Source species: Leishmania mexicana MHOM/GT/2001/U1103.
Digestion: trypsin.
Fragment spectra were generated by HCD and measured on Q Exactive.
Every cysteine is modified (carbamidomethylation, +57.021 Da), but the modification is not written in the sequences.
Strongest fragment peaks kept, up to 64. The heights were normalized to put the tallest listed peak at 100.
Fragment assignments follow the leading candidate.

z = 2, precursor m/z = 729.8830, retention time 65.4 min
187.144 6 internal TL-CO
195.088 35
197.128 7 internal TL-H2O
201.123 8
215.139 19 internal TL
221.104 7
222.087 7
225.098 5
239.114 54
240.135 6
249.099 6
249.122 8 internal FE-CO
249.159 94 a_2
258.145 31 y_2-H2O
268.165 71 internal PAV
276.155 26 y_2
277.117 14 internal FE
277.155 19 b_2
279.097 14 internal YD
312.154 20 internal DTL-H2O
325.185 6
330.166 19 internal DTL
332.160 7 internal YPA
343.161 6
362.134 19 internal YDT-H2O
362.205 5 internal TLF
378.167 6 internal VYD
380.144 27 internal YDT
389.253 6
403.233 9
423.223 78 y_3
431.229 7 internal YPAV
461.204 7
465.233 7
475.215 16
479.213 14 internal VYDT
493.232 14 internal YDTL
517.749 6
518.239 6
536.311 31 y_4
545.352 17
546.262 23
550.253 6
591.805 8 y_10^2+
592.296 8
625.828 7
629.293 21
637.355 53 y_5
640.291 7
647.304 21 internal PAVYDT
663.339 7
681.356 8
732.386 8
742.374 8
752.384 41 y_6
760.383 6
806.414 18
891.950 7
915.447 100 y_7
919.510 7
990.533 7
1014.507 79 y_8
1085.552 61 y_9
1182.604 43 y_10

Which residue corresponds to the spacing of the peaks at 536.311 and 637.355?
Observed difference: 101.044. Matching residue: threonine (T). Residue mass: 101.048.

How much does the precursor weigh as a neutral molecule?
It comes to 1457.751 Da, via (m/z − 1.00728) × 2.

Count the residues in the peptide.
12 residues in total.

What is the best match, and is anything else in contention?
LYPAVYDTLFEK (99%)

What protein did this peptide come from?
Cilia- and flagella-associated protein 206 (LMXM_36_6030, E9AU38), residues 226 to 237.

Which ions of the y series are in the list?
y2, y3, y4, y5, y6, y7, y8, y9 and y10.

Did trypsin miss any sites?
Zero missed sites.